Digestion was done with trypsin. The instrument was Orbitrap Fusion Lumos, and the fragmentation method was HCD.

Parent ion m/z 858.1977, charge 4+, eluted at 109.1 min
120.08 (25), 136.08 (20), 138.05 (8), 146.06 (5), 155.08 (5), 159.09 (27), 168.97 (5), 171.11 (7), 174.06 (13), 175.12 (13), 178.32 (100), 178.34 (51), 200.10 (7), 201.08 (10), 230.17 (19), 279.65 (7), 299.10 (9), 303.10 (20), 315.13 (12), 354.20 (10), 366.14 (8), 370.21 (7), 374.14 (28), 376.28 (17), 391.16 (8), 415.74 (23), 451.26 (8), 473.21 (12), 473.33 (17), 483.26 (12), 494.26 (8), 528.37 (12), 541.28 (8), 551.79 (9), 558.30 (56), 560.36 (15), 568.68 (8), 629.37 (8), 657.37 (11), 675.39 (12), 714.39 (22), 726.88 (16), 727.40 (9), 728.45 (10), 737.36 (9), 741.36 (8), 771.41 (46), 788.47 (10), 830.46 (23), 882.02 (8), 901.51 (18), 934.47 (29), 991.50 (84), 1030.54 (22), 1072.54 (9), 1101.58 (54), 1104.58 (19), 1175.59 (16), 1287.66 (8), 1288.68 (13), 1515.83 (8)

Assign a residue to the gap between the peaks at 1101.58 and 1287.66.
A difference of 186.08 is observed; it matches tryptophan (W), residue mass 186.08.

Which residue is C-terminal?
Arginine (R)

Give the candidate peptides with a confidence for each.
[Acetyl]-MEAVK[TMT6plex]AEAWEGAAVAQDLLALGYGGVPGAASR
Confidence: confident

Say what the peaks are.
- 136.08: Imm-Y
- 146.06: a1
- 155.08: PG internal
- 159.09: Imm-W
- 171.11: AV internal
- 174.06: b1
- 175.12: y1
- 200.10: AQ internal
- 230.17: cleaved tag
- 279.65: y6(2+)
- 303.10: b2
- 315.13: AQD internal
- 370.21: AVAQ internal
- 374.14: b3
- 415.74: b5(2+)
- 451.26: b6(2+)
- 473.21: b4
- 528.37: AVK[TMT6plex] internal
- 541.28: y6-17
- 558.30: y6
- 657.37: y7
- 714.39: y8
- 737.36: b11(2+)
- 771.41: y9
- 830.46: b5
- 901.51: b6
- 934.47: y10
- 991.50: y11
- 1030.54: b7
- 1101.58: b8
- 1104.58: y12
- 1287.66: b9

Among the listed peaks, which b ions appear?
b1, b2, b3, b4, b5, b6, b7, b8, b9 and b11.

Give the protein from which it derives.
Protein FAM98C (FAM98C, Q17RN3), residues 1 to 32.